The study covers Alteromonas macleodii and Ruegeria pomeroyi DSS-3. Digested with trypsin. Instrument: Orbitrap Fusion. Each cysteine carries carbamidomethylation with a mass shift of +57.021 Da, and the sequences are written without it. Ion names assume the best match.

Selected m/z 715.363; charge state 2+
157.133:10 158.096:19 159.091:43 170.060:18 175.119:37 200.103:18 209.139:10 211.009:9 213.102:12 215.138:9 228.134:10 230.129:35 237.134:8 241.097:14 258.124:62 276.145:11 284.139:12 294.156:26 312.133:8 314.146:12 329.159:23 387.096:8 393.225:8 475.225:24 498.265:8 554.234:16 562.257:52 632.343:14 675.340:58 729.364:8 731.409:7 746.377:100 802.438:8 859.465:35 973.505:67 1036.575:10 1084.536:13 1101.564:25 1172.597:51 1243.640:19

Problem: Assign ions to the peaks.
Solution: {"159.09": "Imm-W", "175.12": "y1", "200.10": "internal AQ", "228.13": "internal NL", "230.13": "a2", "258.12": "b2", "314.15": "internal AQN", "329.16": "b3", "475.23": "y4", "554.23": "b5-NH3", "562.26": "y5", "675.34": "y6", "746.38": "y7", "859.47": "y8", "973.51": "y9", "1084.54": "y10-NH3", "1101.56": "y10", "1172.60": "y11", "1243.64": "y12"}

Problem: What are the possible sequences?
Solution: WAAQNLALSGQDR
Match confidence: 99%

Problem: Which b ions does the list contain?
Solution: b2 and b3.

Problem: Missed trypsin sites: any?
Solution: None present.